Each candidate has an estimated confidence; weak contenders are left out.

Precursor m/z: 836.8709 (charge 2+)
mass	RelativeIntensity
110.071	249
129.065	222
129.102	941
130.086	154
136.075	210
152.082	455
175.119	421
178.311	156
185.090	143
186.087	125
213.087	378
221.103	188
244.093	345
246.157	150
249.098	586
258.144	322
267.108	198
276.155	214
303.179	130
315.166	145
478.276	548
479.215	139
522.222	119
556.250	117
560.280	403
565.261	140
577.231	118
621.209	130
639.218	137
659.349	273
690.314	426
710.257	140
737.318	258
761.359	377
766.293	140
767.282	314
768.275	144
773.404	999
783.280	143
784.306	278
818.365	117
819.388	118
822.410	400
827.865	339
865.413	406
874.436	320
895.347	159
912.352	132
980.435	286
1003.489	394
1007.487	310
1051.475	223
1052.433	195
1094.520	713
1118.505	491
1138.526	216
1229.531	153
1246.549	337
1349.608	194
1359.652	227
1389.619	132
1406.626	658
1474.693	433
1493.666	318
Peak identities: 175.12: y1; 478.28: y4; 865.41: y8; 980.44: y9; 1051.48: y10; 1138.53: y11; 1349.61: y13; 1406.63: y14; 1493.67: y15; 267.11: b2; 895.35: b9; 690.31: y6-NH3; 761.36: y7-NH3; 1389.62: y14-NH3; 249.10: b2-H2O; 152.08: a1; 827.87: p-H2O^2; 110.07: immonium H
Sequence: (ac)-HSGPNSADSANDGFVR
Estimated probability: 80%

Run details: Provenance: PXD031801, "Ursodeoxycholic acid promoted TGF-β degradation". Derived from Mus musculus. Recorded for this sample: strain: HEK293T; material: immunoprecipitate from cells. The sample was digested using trypsin. Spectra were recorded on Orbitrap Fusion Lumos using HCD fragmentation.